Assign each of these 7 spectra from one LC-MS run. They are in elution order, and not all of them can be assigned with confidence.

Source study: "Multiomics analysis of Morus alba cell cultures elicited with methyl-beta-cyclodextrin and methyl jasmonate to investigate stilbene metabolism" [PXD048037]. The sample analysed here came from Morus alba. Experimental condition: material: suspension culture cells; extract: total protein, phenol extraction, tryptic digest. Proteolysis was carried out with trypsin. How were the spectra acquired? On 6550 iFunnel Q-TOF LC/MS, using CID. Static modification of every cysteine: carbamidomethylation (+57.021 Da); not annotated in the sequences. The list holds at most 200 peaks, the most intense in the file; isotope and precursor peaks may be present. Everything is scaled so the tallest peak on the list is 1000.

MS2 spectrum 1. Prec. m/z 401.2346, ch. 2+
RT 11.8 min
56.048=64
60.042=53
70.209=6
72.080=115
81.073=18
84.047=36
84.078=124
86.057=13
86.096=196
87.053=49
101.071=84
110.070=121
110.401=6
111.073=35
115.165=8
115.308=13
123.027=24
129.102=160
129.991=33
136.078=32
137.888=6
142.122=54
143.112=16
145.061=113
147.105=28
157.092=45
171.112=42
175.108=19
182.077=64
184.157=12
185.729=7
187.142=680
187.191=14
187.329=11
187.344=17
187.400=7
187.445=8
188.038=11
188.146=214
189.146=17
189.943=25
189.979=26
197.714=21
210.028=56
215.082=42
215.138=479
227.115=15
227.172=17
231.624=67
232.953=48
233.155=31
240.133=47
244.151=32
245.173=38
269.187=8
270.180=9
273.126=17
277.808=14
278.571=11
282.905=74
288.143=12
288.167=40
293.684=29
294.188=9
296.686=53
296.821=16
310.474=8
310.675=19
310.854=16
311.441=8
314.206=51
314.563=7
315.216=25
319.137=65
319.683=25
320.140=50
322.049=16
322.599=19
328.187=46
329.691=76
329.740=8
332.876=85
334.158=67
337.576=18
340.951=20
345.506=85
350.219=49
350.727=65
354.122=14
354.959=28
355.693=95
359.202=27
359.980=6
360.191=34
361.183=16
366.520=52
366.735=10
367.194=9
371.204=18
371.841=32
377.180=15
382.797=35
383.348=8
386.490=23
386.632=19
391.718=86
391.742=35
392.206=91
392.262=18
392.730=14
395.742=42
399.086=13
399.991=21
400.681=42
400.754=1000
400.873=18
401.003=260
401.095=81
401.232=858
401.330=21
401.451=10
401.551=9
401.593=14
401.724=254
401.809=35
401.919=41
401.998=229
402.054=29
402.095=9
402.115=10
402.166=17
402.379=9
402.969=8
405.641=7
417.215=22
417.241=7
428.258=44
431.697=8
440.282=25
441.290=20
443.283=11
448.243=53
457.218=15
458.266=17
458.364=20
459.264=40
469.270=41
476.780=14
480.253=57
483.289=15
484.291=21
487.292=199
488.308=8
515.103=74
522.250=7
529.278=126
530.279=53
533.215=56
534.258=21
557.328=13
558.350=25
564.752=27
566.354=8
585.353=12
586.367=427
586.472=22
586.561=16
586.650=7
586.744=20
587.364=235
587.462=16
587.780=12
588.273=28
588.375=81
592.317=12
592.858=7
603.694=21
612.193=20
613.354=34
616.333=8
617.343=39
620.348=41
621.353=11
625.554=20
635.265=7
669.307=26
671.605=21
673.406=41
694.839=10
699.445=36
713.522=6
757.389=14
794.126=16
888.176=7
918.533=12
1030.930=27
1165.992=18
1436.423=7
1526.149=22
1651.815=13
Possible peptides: unknown

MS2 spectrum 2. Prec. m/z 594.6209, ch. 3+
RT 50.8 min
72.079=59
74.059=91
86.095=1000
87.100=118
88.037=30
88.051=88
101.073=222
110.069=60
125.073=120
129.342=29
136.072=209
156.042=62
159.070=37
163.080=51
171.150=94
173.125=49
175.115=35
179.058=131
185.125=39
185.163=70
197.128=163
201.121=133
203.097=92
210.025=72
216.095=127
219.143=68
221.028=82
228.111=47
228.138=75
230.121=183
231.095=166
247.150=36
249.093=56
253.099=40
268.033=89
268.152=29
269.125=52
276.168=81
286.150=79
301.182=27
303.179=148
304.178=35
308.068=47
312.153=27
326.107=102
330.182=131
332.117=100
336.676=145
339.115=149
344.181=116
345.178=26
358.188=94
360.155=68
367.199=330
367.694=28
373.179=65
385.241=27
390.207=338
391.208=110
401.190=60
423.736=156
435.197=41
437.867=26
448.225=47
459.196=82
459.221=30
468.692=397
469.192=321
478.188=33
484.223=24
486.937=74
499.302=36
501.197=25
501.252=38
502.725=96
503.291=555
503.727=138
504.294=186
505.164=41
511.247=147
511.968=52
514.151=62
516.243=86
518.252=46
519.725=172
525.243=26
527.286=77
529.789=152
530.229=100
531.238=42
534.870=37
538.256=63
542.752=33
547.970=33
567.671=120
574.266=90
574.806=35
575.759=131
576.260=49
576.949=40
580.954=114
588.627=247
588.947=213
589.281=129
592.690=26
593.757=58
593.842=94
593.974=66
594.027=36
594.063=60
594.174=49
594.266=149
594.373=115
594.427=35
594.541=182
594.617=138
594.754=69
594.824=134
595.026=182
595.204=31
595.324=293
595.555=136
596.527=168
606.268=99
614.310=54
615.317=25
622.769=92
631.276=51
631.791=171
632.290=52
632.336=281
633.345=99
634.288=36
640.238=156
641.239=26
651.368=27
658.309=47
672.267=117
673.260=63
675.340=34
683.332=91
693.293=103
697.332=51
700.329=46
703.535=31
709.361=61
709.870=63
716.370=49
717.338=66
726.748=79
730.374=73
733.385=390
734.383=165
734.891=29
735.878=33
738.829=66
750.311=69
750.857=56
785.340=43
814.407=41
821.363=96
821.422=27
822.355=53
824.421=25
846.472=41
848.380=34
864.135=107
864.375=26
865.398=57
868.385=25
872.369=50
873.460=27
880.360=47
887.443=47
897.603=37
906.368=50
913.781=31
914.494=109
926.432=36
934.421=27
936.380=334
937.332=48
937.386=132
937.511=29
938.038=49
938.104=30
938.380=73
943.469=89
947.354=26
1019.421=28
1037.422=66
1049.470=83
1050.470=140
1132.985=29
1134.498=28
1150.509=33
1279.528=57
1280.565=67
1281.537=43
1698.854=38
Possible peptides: unknown

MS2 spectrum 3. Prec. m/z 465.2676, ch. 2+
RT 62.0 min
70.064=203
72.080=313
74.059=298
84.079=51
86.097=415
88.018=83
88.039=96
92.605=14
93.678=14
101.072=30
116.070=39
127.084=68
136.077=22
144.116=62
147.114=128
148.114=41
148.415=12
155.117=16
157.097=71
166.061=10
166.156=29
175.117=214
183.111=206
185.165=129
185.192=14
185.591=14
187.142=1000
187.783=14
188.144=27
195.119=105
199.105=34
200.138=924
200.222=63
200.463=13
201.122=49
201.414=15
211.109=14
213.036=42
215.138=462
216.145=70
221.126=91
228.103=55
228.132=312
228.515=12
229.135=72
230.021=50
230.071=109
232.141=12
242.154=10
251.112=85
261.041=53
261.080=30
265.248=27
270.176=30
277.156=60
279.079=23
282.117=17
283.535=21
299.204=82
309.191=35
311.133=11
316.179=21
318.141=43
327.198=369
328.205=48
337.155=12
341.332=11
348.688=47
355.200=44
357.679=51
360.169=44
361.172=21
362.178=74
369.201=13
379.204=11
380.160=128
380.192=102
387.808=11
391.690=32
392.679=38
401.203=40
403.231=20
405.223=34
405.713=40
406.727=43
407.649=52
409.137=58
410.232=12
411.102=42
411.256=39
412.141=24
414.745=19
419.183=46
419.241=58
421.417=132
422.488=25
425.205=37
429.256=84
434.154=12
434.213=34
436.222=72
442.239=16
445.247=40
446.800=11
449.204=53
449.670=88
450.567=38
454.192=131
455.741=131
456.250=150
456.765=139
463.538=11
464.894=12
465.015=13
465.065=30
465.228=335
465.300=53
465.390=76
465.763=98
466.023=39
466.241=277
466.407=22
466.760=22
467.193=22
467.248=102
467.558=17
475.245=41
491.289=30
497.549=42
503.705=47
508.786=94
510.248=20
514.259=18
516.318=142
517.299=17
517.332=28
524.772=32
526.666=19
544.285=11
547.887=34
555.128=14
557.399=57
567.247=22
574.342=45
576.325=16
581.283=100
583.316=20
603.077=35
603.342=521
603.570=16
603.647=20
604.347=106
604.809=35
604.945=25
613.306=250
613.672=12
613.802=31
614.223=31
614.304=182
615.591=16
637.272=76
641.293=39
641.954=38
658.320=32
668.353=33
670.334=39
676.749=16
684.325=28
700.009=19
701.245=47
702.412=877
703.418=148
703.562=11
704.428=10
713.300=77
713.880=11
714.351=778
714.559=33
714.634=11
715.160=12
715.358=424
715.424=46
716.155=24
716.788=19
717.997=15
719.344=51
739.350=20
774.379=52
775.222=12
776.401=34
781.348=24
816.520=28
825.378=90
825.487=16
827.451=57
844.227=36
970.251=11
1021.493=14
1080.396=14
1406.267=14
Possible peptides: not identified

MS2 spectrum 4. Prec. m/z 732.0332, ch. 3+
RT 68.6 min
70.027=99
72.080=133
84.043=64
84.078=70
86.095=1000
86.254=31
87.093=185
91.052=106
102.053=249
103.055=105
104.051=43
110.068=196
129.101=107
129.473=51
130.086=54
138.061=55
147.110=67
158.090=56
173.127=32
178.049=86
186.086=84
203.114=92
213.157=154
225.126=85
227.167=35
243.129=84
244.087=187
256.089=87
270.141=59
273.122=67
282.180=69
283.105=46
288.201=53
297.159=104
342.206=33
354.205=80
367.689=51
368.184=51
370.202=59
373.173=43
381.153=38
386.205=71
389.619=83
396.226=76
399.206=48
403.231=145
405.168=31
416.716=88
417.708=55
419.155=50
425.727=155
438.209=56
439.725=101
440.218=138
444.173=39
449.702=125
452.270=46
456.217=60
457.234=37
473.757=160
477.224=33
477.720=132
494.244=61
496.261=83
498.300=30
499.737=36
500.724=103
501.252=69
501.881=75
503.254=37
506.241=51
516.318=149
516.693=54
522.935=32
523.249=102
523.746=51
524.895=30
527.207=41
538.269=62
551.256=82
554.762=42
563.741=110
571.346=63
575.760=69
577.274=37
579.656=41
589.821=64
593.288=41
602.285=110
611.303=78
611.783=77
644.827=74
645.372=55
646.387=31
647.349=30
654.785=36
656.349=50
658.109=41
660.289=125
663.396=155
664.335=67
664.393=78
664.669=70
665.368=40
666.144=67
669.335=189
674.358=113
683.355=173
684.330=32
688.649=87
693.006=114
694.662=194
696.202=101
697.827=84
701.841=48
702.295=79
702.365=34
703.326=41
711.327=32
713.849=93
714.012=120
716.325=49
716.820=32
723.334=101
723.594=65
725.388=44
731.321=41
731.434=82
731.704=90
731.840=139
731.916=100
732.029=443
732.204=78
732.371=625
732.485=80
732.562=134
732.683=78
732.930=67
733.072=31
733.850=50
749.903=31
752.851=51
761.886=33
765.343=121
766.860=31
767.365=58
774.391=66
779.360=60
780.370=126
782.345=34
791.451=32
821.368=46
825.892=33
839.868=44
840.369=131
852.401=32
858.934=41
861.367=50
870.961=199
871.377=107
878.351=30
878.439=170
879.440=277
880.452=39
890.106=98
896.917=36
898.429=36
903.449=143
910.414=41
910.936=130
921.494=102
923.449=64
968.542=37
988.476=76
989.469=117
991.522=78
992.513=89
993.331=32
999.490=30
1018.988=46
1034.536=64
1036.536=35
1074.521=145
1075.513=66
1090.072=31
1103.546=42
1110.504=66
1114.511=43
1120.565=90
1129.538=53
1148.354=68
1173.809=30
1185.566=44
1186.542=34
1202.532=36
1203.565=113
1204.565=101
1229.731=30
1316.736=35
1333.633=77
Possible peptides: not identified

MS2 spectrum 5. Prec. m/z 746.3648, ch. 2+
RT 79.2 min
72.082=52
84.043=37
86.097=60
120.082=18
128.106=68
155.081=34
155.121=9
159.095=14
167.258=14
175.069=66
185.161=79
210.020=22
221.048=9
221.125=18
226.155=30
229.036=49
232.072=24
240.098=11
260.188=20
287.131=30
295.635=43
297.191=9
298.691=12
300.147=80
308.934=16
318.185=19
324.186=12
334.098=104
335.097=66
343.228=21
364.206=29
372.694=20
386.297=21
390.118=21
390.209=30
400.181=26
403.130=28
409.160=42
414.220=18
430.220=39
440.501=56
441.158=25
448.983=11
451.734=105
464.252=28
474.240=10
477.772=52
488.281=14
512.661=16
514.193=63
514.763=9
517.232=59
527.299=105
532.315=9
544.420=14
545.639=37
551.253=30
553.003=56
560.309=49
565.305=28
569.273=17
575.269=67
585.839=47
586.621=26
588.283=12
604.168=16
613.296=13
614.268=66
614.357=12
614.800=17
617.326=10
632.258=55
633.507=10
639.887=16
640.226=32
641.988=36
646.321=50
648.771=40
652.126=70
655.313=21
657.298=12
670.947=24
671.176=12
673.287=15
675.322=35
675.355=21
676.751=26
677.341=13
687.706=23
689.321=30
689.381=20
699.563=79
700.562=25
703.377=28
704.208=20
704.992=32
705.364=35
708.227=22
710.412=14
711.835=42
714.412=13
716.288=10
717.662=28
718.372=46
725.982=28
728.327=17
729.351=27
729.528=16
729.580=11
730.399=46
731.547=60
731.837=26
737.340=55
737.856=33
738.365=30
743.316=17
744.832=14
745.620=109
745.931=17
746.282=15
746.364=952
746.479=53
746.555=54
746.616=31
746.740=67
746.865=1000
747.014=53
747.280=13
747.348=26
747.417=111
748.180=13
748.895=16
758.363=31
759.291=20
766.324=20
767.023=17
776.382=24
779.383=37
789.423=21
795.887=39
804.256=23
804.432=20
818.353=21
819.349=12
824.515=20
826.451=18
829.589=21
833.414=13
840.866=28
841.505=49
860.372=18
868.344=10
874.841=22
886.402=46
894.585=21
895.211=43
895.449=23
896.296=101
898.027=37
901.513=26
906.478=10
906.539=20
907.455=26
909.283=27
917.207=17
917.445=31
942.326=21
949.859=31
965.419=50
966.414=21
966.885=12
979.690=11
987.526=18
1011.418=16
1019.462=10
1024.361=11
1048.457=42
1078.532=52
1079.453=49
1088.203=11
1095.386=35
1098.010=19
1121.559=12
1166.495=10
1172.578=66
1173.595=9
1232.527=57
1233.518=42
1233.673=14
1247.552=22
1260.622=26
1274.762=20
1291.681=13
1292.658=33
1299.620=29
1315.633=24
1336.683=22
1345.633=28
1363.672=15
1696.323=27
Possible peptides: no peptide assigned

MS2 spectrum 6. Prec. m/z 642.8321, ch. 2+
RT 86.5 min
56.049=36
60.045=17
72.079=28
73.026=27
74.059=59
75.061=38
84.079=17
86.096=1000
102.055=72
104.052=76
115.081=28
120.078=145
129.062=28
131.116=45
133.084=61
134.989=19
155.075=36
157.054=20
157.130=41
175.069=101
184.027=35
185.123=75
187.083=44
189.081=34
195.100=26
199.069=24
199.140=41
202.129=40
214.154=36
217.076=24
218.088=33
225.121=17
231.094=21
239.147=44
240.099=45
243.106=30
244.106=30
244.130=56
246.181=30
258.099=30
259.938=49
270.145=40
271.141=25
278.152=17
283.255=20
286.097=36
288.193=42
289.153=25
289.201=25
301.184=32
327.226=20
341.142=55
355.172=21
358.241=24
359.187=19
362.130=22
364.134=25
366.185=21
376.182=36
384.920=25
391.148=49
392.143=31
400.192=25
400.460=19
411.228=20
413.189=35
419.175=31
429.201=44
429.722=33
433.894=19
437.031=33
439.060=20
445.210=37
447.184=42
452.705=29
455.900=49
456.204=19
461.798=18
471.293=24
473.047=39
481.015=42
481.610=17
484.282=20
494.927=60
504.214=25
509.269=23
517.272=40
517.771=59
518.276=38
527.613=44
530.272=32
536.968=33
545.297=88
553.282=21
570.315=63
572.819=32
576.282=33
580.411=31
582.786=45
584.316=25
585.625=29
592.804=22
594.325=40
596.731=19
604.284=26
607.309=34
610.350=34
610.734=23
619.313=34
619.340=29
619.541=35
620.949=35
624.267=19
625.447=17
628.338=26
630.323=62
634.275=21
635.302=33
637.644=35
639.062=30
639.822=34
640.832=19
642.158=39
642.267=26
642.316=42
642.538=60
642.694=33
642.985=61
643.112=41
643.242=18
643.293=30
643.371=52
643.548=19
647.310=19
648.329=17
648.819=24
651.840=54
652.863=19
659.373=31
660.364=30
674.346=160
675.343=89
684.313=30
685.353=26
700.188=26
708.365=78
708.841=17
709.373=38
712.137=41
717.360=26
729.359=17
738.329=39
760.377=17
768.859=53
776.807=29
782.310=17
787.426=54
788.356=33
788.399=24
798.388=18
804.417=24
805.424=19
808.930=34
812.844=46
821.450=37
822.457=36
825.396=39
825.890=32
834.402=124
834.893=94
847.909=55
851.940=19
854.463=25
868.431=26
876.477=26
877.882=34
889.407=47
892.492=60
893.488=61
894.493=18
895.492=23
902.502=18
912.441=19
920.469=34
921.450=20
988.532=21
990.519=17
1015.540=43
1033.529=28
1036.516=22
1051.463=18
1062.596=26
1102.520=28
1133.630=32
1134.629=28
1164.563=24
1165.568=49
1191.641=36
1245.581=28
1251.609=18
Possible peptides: none found

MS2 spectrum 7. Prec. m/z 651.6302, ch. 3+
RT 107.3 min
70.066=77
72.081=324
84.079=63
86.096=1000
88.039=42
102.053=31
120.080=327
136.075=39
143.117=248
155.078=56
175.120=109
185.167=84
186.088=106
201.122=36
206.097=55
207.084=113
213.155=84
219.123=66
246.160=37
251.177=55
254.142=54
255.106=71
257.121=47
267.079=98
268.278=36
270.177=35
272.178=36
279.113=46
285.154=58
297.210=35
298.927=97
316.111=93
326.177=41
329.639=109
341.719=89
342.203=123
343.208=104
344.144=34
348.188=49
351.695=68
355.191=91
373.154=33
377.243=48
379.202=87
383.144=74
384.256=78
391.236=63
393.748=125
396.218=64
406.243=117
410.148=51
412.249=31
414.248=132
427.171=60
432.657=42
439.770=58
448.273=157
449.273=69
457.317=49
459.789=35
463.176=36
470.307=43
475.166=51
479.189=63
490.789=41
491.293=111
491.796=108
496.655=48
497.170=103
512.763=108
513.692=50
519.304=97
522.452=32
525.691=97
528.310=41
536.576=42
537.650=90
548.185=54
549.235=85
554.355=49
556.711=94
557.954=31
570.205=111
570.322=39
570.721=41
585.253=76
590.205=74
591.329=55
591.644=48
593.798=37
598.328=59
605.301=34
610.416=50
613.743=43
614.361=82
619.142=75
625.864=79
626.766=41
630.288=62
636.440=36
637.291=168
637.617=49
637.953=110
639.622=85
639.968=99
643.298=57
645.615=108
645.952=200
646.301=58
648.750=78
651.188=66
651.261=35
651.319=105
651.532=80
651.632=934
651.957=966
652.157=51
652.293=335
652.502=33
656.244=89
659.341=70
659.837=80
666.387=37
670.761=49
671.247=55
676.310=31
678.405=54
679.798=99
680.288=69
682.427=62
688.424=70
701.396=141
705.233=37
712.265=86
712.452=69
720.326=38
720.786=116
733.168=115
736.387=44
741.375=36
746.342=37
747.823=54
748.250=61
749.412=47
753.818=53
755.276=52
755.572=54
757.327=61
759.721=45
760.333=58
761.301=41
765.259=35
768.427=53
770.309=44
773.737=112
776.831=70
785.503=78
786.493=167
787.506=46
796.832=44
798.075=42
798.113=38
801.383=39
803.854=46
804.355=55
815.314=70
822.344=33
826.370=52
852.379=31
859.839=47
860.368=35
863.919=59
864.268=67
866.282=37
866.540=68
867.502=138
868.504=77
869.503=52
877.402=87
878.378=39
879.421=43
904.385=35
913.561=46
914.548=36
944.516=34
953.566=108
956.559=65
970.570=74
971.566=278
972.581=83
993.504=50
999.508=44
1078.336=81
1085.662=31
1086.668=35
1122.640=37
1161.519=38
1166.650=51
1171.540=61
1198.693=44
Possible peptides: none found